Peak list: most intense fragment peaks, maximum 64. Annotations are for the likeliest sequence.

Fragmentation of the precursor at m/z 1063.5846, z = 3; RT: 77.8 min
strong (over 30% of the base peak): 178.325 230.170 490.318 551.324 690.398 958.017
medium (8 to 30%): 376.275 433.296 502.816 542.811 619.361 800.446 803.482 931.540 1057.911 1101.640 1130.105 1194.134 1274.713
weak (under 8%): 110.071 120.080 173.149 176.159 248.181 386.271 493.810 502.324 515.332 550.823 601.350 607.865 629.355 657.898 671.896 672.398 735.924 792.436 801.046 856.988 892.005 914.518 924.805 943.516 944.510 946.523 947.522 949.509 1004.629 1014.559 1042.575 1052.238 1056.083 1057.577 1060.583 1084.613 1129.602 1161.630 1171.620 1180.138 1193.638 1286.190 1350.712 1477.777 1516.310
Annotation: y1 +K[TMT6plex] 376.28, y2 +G 433.30, y3 +G 490.32, y4 +E 619.36, y5 +A 690.40, y6 +I 803.48, y7 +Q 931.54, y8 +E 1060.58, y9 +T 1161.63, y10 +L 1274.71, b1 +[TMT6plex]-R 386.27, b3 +EN 629.36, b4^2 +K[TMT6plex] 493.81, b5 +N[Deamidated] 1101.64, b5^2 551.32, b6^2 +L 607.87, b7^2 +Q 671.90, b8^2 +Q 735.92, b9^2 +E 800.45, b10^2 +I 856.99, b12^2 +SD 958.02, b13^2 +L 1014.56, b15^2 +TE 1129.60, b16^2 +Q 1193.64, y4-H2O 601.35, y7-NH3 914.52, y8-H2O 1042.58, b5-NH3 1084.61, b5-NH3^2 542.81, b12-NH3^2 949.51, b14-H2O^2 1056.08, precursor-H2O^3 1057.58, precursor-NH3^3 1057.91, whole tag 230.17, b7^2 M+1 672.40, b15^2 M+1 1130.11
Proposed sequence: [TMT6plex]-RENK[TMT6plex]N[Deamidated]LQQEISDLTEQIAEGGK[TMT6plex]
Estimated confidence: secure
PTMs: a TMT 6/10/11-plex tag on the N-terminus, a TMT 6/10/11-plex tag on K4, deamidation on N5 and a TMT 6/10/11-plex tag on K22
Chemical formula: C127[13C]12H233N34[15N]3O47
Intensity explained: 74%
Bond coverage: 19 of 21
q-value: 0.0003
Precursor neutral mass: 3187.732 Da
Order not fixed by the main ion series: E2-N3, S11-D12

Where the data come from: Material from Mus musculus was analysed. Recorded for this sample: strain: C57BL/6J; material: quadriceps muscle; extract: TiO2 phosphopeptide enrichment (acetyl-lysine flow-through); sex: male; mixed groups: young, aged, aged + Corylin, pooled reference. enzyme=trypsin. The instrument in this experiment was Orbitrap Fusion Lumos.